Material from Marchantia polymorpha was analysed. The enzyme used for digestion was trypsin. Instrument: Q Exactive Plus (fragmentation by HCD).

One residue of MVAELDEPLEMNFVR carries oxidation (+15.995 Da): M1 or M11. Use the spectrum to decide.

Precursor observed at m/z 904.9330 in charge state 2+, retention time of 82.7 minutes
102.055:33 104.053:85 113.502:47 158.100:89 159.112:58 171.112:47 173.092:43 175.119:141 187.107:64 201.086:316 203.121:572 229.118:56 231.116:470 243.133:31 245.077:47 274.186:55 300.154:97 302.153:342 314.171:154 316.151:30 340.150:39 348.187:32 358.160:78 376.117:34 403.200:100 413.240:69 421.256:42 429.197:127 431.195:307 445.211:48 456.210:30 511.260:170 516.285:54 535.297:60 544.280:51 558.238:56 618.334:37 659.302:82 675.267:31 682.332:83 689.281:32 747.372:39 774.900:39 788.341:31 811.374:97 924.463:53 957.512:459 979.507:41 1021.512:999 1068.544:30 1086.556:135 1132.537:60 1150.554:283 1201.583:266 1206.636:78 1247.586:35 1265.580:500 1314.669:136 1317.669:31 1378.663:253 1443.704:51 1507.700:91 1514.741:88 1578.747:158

M11 is the site: MVAELDEPLEM(+15.99)NFVR. On the basis of b_2+ at 231.116, y_8+ at 1021.512 and y_10+ at 1265.580, the site that fits is M11, not M1.

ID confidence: high
Ions assigned:
102.06 imm(E)
104.05 imm(M)
171.11 int VA
173.09 int AE-CO
175.12 y_1+
201.09 int AE
203.12 a_2+
229.12 int LD
231.12 b_2+
243.13 int EL
245.08 int DE
274.19 y_2+
300.15 int VAE
302.15 b_3+
314.17 int AEL
340.15 int ELD-H2O
358.16 int ELD
403.20 a_4+
413.24 int VAEL
421.26 y_3+
429.20 int AELD
431.20 b_4+
511.26 y_8++
516.29 a_5+
535.30 y_4+
544.28 b_5+
618.33 y_5-CH4SO+
659.30 b_6+
682.33 y_5+
747.37 y_6-CH4SO+
788.34 b_7+
811.37 y_6+
924.46 y_7+
957.51 y_8-CH4SO+
1021.51 y_8+
1086.56 y_9-CH4SO+
1132.54 y_9-H2O+
1150.55 y_9+
1201.58 y_10-CH4SO+
1265.58 y_10+
1314.67 y_11-CH4SO+
1378.66 y_11+
1443.70 y_12-CH4SO+
1507.70 y_12+
1514.74 y_13-CH4SO+
1578.75 y_13+